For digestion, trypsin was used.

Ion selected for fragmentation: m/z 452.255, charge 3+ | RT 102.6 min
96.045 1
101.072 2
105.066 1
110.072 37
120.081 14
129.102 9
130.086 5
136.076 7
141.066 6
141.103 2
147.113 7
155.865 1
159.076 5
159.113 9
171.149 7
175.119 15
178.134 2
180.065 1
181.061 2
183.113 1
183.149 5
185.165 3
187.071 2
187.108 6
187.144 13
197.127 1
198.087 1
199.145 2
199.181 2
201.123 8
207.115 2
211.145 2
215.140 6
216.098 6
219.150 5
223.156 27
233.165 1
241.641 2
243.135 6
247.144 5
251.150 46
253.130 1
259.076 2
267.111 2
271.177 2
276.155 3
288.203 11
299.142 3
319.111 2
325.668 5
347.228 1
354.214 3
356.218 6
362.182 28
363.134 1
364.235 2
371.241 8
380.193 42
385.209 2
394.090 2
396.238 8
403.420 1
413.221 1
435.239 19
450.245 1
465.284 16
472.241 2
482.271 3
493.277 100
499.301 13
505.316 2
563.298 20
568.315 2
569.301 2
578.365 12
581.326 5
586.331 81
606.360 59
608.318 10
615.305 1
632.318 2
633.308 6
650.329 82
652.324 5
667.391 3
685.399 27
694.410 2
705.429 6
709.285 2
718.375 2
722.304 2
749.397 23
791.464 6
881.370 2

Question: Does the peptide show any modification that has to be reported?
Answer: Yes, this peptide carries oxidation on M9.

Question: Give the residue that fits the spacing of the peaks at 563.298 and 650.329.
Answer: The gap is 87.031, which matches serine (S), residue mass 87.032.

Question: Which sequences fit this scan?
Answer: HIEIIVSQM(+15.99)LR
Estimated confidence: 99%

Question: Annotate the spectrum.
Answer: y(1) at 175.119, y(2) at 288.203, y(3) at 435.239, y(4) at 563.298, y(5) at 650.329, y(5)++ at 325.668, y(6) at 749.397, b(2) at 251.150, b(3) at 380.193, b(4) at 493.277, b(4)++ at 247.144, b(5) at 606.360, b(6) at 705.429, y(2)-NH3 at 271.177, y(3)-CH4SO at 371.241, y(4)-CH4SO at 499.301, y(5)-CH4SO at 586.331, y(5)-H2O at 632.318, y(5)-NH3 at 633.308, y(6)-CH4SO at 685.399, b(3)-H2O at 362.182, a(2) at 223.156, a(4) at 465.284, a(5) at 578.365, VS-CO internal at 159.113, VS internal at 187.108, SQ-H2O internal at 198.087, IE-CO internal at 215.140, SQ internal at 216.098, IE internal at 243.135, IEI internal at 356.218, SQM(+15.99) internal at 363.134, Imm-Q at 101.072, Imm-H at 110.072

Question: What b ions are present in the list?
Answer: b2, b3, b4, b5 and b6.

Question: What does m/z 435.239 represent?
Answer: The ion observed at m/z 435.239 is y(3). It represents the last 3 residues (MLR), charge 1+.